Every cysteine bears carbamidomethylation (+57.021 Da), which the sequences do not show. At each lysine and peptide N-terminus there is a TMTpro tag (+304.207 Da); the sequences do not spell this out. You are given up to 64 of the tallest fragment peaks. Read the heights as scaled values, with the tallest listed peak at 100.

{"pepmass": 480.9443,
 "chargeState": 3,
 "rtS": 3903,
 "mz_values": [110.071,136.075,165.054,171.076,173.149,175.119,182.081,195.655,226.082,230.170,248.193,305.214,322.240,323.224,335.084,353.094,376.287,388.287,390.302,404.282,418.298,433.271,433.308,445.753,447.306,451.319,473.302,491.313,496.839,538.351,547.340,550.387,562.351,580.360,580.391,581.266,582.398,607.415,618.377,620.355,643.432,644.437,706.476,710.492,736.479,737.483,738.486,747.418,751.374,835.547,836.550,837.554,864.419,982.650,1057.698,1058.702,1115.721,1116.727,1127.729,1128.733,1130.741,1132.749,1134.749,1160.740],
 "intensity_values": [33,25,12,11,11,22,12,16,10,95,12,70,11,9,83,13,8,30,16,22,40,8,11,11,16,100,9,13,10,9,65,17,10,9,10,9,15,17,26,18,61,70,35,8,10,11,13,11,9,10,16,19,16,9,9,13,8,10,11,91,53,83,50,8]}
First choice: IEAENEK 0.55; else LEAENEK 0.40
Fragment annotation for the leading candidate:
451.319	y(1)
580.360	y(2)
418.298	b(1)
547.340	b(2)
618.377	b(3)
747.418	b(4)
433.308	y(1)-H2O
562.351	y(2)-H2O
390.302	a(1)
305.214	whole tag

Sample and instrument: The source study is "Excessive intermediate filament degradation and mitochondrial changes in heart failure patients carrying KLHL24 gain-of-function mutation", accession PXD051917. Sample source (organism): Homo sapiens. Digestion of the proteins employed trypsin. Recorded with HCD fragmentation (instrument: Orbitrap Exploris 480).